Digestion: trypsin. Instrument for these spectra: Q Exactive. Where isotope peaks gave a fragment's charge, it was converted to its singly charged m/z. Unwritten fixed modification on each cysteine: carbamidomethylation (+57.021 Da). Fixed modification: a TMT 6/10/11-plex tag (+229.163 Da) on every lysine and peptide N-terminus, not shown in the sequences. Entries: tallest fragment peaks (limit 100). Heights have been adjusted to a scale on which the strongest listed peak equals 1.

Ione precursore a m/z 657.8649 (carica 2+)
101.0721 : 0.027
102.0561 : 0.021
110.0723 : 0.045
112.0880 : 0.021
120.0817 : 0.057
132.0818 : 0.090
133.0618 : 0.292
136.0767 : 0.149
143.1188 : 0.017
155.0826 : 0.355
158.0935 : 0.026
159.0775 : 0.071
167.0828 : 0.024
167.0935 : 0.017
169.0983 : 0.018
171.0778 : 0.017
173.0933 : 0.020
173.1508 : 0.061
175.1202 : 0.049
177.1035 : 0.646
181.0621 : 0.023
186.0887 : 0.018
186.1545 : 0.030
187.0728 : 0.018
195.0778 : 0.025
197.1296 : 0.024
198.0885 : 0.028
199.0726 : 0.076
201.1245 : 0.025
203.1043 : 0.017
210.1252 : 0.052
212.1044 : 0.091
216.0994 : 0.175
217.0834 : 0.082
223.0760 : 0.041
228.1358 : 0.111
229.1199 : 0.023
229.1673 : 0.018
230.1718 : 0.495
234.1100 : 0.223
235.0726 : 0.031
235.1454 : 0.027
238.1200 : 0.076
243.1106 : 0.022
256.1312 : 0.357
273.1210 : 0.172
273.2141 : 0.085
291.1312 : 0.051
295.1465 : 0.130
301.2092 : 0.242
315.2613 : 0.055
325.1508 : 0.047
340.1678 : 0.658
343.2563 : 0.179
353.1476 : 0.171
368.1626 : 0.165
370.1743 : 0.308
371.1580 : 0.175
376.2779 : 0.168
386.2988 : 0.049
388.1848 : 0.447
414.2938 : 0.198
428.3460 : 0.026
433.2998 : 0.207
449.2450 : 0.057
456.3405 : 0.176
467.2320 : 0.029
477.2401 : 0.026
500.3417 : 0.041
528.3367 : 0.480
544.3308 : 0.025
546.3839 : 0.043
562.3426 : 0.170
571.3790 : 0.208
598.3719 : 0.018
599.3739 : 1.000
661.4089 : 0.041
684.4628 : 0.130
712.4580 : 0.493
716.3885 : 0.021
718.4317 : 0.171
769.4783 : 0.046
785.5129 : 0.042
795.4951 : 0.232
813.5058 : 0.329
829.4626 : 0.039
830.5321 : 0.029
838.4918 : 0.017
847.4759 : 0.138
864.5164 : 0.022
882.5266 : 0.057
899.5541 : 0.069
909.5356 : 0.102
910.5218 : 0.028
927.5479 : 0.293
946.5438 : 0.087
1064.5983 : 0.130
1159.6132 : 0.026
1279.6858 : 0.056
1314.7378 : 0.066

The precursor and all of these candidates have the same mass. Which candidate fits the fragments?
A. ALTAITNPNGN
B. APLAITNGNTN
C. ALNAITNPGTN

Best fit: C
Tally of matched b and y ions: 3 for A, 3 for B and 11 for C.

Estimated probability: 99%
Fragment matches: 133.0618 (y_1+); 155.0826 (PG internal); 158.0935 (NA-CO internal); 159.0775 (GT internal); 186.0887 (NA internal); 212.1044 (NP internal); 216.0994 (y_2-H2O+); 217.0834 (y_2-NH3+); 228.1358 (LN internal); 230.1718 (intact tag); 234.1100 (y_2+); 238.1200 (PGT-H2O internal); 256.1312 (PGT internal); 273.1210 (y_3-H2O+); 273.2141 (a_1+); 291.1312 (y_3+); 301.2092 (b_1+); 370.1743 (y_4-H2O+); 371.1580 (y_4-NH3+); 386.2988 (a_2+); 388.1848 (y_4+); 414.2938 (b_2+); 500.3417 (a_3+); 528.3367 (b_3+); 571.3790 (a_4+); 599.3739 (b_4+); 684.4628 (a_5+); 712.4580 (b_5+); 785.5129 (a_6+); 795.4951 (b_6-H2O+); 813.5058 (b_6+); 899.5541 (a_7+); 909.5356 (b_7-H2O+); 910.5218 (b_7-NH3+); 927.5479 (b_7+); 1064.5983 (b_9-NH3+)